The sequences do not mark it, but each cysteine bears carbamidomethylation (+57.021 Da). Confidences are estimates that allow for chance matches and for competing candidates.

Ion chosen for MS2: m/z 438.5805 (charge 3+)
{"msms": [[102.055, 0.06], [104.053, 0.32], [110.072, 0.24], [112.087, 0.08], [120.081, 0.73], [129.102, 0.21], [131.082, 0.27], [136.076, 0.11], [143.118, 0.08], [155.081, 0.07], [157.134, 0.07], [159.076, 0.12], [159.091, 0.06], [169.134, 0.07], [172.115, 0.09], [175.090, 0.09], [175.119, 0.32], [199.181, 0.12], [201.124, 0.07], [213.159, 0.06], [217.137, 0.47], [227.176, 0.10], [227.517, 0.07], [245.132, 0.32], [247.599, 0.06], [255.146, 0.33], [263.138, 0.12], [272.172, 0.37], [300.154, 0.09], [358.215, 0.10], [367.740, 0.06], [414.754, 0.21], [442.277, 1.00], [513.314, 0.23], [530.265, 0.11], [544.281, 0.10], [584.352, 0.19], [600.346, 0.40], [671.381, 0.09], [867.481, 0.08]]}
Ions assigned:
imm. M: 104.053
imm. R-NH3: 112.087
int AS-CO: 131.082
int AS: 159.076
y1: 175.119
int LI-CO: 199.181
a2: 217.137
int LI: 227.176
b2: 245.132
y2-NH3: 255.146
y2: 272.172
int IAD: 300.154
b3: 358.215
y4: 442.277
y5: 513.314
b5: 544.281
y6: 600.346
y7: 671.381
Best candidate: MLIADVASAGIPR - 99%
Molecular formula: C57H100N16O17S; Mass error: +1.8 ppm; Protein match: Ser/Thr protein phosphatase family protein (MXAN_4779, Q1D332); Protein's organism: Myxococcus xanthus; Residues the ladder does not order: M1-L2, A4-D5, G10-I11

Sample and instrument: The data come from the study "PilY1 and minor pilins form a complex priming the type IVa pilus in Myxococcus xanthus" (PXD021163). The origin of the sample is Myxococcus xanthus DK 1622. Sample details: strain: DK1622 derivative. The protease here was trypsin. Mass spectrometer: Q Exactive.